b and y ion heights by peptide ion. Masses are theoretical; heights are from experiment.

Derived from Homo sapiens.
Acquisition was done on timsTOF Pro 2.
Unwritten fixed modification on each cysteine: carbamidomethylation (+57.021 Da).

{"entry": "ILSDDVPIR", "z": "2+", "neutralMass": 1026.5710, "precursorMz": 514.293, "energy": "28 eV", "peakList": {"227.18": [35, "b2"], "288.20": [23, "y2"], "314.21": [41, "b3"], "385.26": [105, "y3"], "429.23": [19, "b4"], "484.32": [115, "y4"], "544.26": [22, "b5"], "599.35": [105, "y5"], "714.38": [104, "y6"], "801.41": [1000, "y7"], "853.47": [32, "b8"], "914.49": [171, "y8"]}}

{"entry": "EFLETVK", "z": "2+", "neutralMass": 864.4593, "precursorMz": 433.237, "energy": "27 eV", "peakList": {"246.18": [479, "y2"], "277.12": [156, "b2"], "347.23": [259, "y3"], "390.20": [209, "b3"], "476.27": [957, "y4"], "519.24": [113, "b4"], "589.36": [1000, "y5"], "620.29": [163, "b5"], "736.42": [482, "y6"]}}

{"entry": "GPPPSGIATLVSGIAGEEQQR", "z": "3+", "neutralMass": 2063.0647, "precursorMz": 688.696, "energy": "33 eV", "peakList": {"373.68": [446, "y6++"], "431.24": [149, "y3"], "494.25": [251, "y9++"], "560.28": [344, "y4"], "587.30": [292, "y11++"], "606.32": [379, "b7"], "677.36": [369, "b8"], "689.32": [108, "y5"], "746.34": [826, "y6"], "778.41": [241, "b9"], "817.38": [523, "y7"], "891.49": [410, "b10"], "930.46": [318, "y8"], "955.50": [492, "y19++"], "987.49": [369, "y9"], "990.56": [51, "b11"], "1074.52": [333, "y10"], "1077.59": [118, "b12"], "1134.62": [1000, "b13"], "1173.59": [154, "y11"], "1247.70": [190, "b14"]}}

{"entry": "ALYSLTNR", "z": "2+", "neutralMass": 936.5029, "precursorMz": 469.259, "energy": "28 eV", "peakList": {"348.19": [323, "b3"], "390.21": [190, "y3"], "435.22": [108, "b4"], "503.29": [396, "y4"], "548.31": [155, "b5"], "590.33": [1000, "y5"], "753.39": [903, "y6"], "866.47": [53, "y7"]}}

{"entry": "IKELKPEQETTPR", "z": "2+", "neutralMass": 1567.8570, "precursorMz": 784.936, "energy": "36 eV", "peakList": {"242.19": [1000, "b2"], "371.23": [194, "b3"], "484.31": [419, "b4"], "603.31": [452, "y5"], "612.41": [557, "b5"], "860.41": [89, "y7"], "957.46": [508, "y8"], "1085.56": [210, "y9"], "1198.64": [169, "y10"]}}

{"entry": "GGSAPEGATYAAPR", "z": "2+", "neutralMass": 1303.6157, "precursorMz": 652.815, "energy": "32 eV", "peakList": {"272.17": [189, "y2"], "273.12": [299, "b4"], "343.21": [229, "y3"], "414.25": [303, "y4"], "499.21": [284, "b6"], "556.24": [308, "b7"], "577.31": [184, "y5"], "627.27": [234, "b8"], "678.36": [711, "y6"], "728.32": [393, "b9"], "749.39": [199, "y7"], "806.42": [443, "y8"], "891.38": [318, "b10"], "935.46": [199, "y9"], "962.42": [254, "b11"], "1032.51": [1000, "y10"], "1033.46": [194, "b12"]}}

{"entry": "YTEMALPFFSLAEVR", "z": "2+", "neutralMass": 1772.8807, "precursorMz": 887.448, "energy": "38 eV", "peakList": {"274.19": [792, "y2"], "525.20": [701, "b4"], "596.24": [805, "b5"], "674.38": [195, "y6"], "709.32": [273, "b6"], "806.38": [403, "b7"], "968.52": [260, "y8"], "1065.57": [1000, "y9"], "1249.69": [662, "y11"], "1300.63": [442, "b11"]}}

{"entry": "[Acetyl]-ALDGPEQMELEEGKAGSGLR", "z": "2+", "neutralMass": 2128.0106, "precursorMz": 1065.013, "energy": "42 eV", "peakList": {"432.26": [735, "y4"], "489.28": [530, "y5"], "560.32": [265, "y6"], "745.43": [349, "y8"], "753.34": [687, "b7"], "874.47": [1000, "y9"], "1013.42": [133, "b9"], "1245.64": [398, "y12"], "1255.55": [518, "b11"]}}

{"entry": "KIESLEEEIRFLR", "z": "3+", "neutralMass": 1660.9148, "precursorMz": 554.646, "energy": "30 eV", "peakList": {"242.19": [60, "b2"], "352.73": [68, "y5++"], "371.23": [41, "b3"], "417.25": [43, "y6++"], "435.27": [23, "y3"], "458.26": [23, "b4"], "479.74": [26, "b8++"], "481.77": [26, "y7++"], "546.30": [81, "y8++"], "571.34": [34, "b5"], "591.37": [16, "y4"], "602.84": [54, "y9++"], "646.35": [170, "y10++"], "687.87": [23, "b11++"], "700.39": [5, "b6"], "704.46": [36, "y5"], "710.88": [1000, "y11++"], "744.41": [35, "b12++"], "767.42": [832, "y12++"], "829.43": [46, "b7"], "833.50": [12, "y6"], "958.47": [28, "b8"], "962.54": [12, "y7"], "1071.56": [13, "b9"], "1091.58": [12, "y8"], "1204.67": [21, "y9"]}}

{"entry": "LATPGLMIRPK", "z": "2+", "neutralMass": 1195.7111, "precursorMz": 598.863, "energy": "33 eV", "peakList": {"244.17": [186, "y2"], "286.18": [203, "b3"], "400.27": [151, "y3"], "440.25": [86, "b5"], "513.35": [149, "y4"], "553.33": [108, "b6"], "644.39": [314, "y5"], "684.37": [91, "b7"], "757.48": [102, "y6"], "797.46": [59, "b8"], "814.50": [360, "y7"], "911.55": [1000, "y8"], "953.56": [104, "b9"], "1012.60": [118, "y9"], "1083.63": [161, "y10"]}}

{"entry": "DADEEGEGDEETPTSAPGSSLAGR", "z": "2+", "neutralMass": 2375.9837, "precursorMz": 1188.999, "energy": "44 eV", "peakList": {"416.26": [863, "y4"], "431.14": [370, "b4"], "503.29": [1000, "y5"], "560.18": [288, "b5"], "617.20": [343, "b6"], "744.40": [712, "y8"], "746.25": [904, "b7"], "803.27": [986, "b8"], "815.44": [658, "y9"], "902.47": [493, "y10"], "1003.52": [479, "y11"], "1047.34": [397, "b10"], "1100.57": [507, "y12"], "1176.38": [712, "b11"], "1201.62": [740, "y13"], "1277.43": [301, "b12"], "1475.53": [685, "b14"], "1633.60": [685, "b16"]}}